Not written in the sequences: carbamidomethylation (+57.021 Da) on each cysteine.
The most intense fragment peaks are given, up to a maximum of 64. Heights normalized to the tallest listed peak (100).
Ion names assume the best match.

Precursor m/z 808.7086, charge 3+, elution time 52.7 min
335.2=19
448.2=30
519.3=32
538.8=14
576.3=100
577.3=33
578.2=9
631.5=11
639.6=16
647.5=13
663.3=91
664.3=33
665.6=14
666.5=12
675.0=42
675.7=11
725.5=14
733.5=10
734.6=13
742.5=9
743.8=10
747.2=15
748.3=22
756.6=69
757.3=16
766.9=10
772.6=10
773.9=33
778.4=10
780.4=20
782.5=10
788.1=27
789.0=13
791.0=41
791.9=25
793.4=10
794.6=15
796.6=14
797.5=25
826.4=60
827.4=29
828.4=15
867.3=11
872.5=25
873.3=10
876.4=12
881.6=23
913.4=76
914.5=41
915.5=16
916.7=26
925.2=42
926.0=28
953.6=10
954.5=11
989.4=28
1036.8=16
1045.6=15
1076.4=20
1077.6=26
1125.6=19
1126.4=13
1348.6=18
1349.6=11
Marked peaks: [(335.2, "y(2)"), (448.2, "y(3)"), (519.3, "y(4)"), (576.3, "y(5)"), (663.3, "y(6)"), (826.4, "y(7)"), (913.4, "y(8)"), (1076.4, "y(9)"), (538.8, "y(9)++"), (647.5, "b(5)"), (639.6, "b(11)++"), (1348.6, "b(12)"), (675.0, "b(12)++"), (756.6, "b(13)++"), (881.6, "b(15)++"), (925.2, "b(16)++"), (953.6, "b(17)++"), (989.4, "b(18)++"), (1045.6, "b(19)++"), (1125.6, "b(20)++"), (791.0, "b(14)-H2O++"), (872.5, "b(15)-H2O++"), (577.3, "y(5) 13C"), (664.3, "y(6) 13C"), (827.4, "y(7) 13C"), (914.5, "y(8) 13C"), (1349.6, "b(12) 13C")]
Top hit: KLEEFSQNDADAYSYSGALCR
Estimated probability: 99%
Lower-ranked matches: nothing close
Formula: C103H154N28O38S
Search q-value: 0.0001
Residues whose order the peaks leave open: K1-F5, S6-D11

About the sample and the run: Sample details: organism: Azotobacter chroococcum; strain: NCIMB 8003; material: cells. Cleavage enzyme: trypsin. Acquisition details: instrument Orbitrap Fusion, fragmentation CID. MS2 resolution: low (0.5 m/z tolerance).